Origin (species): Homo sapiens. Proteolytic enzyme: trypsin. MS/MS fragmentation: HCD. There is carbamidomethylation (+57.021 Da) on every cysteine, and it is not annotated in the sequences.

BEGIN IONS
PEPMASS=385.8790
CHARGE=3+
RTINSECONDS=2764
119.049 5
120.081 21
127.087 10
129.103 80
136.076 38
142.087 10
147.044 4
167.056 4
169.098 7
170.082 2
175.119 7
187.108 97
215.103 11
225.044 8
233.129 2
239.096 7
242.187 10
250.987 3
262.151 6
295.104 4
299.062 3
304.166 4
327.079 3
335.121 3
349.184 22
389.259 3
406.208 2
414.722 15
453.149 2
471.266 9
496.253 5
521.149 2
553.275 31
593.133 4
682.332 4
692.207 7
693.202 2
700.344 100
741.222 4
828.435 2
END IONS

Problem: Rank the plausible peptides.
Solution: DVLKFGFSSR
Certainty: 99%

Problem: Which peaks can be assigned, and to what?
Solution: 700.344 y6, 187.108 a2, 553.275 y5, 349.184 y3, 120.081 immonium F, 414.722 y7 2+, 215.103 b2, 242.187 int LK, 471.266 y8 2+, 175.119 y1, 262.151 y2, 496.253 y4, 682.332 y6-H2O, 389.259 int LKF, 406.208 y7-NH3 2+, 828.435 y7

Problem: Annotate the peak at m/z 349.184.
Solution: The annotation at m/z 349.184 is y3, which stands for the last 3 residues (SSR), charge 1+.

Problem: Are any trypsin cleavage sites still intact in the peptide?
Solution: 1; cleavage was missed after K4.